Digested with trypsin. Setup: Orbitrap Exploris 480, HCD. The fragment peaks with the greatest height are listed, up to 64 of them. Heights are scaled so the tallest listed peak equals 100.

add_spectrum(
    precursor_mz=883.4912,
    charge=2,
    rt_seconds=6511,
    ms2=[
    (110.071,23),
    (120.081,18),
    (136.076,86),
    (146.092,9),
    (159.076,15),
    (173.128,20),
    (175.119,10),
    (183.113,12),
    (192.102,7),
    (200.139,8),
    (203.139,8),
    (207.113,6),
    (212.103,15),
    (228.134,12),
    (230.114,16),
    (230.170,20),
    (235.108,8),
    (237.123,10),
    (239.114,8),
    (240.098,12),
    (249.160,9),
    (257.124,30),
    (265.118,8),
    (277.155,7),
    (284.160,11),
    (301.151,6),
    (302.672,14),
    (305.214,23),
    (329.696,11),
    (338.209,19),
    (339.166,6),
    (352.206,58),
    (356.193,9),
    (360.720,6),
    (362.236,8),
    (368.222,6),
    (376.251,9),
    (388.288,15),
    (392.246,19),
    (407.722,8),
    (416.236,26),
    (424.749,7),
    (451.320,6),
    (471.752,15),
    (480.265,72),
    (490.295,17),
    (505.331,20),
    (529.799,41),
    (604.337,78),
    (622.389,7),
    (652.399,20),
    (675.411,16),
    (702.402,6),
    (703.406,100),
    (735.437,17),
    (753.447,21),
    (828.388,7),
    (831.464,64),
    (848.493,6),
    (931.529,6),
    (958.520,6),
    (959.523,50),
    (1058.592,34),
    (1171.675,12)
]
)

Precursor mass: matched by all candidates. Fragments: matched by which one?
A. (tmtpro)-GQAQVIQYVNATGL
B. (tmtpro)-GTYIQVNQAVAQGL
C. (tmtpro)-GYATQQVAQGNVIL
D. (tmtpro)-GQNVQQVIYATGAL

Final answer: D, (tmtpro)-GQNVQQVIYATGAL. Matched b and y ions by option: 2 for A, 1 for B, 1 for C and 9 for D.

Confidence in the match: 99%
What each peak is:
y2 +AL 203.139
b1 +(tmtpro)-G 362.236
b2 +Q 490.295
b3 +N 604.337
b4 +V 703.406
b5 +Q 831.464
b6 +Q 959.523
b7 +V 1058.592
b8 +I 1171.675
a4 675.411
a6 931.529
internal-ATG-H2O 212.103
internal-ATG 230.114
internal-ATGA 301.151
internal-VQQ 356.193
immonium Y 136.076
cleaved tag 305.214